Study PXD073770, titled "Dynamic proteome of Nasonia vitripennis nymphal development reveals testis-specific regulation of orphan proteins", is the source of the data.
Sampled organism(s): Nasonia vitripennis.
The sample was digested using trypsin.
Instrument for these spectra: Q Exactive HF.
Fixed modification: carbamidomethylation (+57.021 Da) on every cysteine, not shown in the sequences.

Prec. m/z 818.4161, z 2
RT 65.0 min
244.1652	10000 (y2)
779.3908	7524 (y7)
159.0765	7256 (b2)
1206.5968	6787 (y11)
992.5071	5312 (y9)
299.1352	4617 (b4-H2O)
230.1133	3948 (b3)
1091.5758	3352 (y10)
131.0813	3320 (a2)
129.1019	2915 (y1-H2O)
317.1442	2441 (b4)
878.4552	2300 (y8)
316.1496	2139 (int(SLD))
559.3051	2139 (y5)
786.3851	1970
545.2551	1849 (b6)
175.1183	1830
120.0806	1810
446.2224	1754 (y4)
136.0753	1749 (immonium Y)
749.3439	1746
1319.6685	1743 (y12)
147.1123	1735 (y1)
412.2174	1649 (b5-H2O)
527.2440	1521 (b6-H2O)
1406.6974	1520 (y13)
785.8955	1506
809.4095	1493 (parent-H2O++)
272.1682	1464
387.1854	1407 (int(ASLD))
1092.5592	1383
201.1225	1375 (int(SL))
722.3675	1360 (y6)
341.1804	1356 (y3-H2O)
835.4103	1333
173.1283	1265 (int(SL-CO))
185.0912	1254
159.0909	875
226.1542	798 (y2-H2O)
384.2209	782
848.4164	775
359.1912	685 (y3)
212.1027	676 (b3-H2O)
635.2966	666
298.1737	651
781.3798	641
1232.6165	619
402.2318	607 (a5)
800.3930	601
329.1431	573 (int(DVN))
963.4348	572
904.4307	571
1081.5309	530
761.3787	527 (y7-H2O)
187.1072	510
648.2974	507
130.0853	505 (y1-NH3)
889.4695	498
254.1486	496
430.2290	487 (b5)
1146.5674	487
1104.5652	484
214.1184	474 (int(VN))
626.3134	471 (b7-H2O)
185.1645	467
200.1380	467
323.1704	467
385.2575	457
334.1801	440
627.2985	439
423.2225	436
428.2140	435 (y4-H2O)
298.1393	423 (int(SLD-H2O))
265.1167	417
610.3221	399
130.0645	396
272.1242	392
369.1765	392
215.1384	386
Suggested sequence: SAASLDVNVGYLSDPK [99%]
Modified residues: none; Chemical formula: C71H114N18O26; Calculated mass: 1634.8152 Da; Cleavages seen: 14 of 15; Measured neutral mass: 1634.818 Da